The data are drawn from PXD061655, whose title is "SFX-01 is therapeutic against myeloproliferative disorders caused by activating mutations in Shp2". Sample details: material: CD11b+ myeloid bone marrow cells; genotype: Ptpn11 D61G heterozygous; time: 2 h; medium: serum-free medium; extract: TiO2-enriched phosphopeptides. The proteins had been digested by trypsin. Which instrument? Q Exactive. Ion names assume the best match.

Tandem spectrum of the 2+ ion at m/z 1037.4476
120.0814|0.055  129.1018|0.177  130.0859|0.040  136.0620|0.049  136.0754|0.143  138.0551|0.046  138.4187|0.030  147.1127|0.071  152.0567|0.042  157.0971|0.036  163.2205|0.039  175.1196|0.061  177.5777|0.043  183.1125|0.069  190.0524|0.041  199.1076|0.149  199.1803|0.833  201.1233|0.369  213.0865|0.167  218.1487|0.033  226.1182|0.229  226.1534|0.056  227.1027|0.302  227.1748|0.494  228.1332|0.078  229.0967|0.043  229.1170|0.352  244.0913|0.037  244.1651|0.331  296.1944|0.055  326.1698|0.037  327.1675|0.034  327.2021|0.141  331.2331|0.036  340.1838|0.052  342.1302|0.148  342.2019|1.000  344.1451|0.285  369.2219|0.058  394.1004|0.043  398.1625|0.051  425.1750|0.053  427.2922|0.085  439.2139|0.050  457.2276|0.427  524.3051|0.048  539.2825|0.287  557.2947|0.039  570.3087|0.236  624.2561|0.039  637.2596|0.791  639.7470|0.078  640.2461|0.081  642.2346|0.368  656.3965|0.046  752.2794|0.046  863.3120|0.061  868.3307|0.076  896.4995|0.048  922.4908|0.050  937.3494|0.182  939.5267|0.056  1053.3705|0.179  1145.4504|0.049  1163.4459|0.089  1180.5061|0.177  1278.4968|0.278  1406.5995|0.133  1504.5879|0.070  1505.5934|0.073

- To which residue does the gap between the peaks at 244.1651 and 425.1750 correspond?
  The two peaks differ by 181.0099; this matches threonine (T) with phosphorylation, residue mass 181.0140.

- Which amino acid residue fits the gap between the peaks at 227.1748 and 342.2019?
  Delta = 115.0271; match: aspartate (D) (residue mass 115.0269).

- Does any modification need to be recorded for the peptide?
  Yes. Modification entry: phosphorylation on T16.

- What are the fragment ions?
  y1 = 147.11; y2 = 244.17; y3 = 425.18; y5 = 637.26; y6 = 752.28; y9 = 1053.37; y11 = 1278.50; y11²⁺ = 639.75; y13 = 1504.59; b2 = 227.17; b3 = 342.20; b5 = 570.31; y1-H2O = 129.10; y1-NH3 = 130.09; y2-H2O = 226.15; y3-H3PO4 = 327.20; y5-H3PO4 = 539.28; y7-H2O = 863.31; y10-H2O = 1163.45; y11-H3PO4 = 1180.51; y13-H3PO4 = 1406.60; a2 = 199.18; int PE-CO = 199.11; int LD-CO = 201.12; int DP = 213.09; int PQ = 226.12; int PE = 227.10; int LD = 229.12; int LDP = 326.17; int DPE = 342.13; int DLD = 344.15; int PDT[Phospho] = 394.10; int LDLD = 457.23; int PQGDED = 642.23; y11²⁺ isotope = 640.25; y13 isotope = 1505.59

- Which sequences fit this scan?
  #1 LLDLDPEPQGDEDPDT[Phospho]PK, probability 99%

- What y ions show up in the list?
  y1, y2, y3, y5, y6, y9, y11 and y13.

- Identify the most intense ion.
  The peak at m/z 342.2019 comes from b3, that is, the first 3 residues (LLD), charge 1+.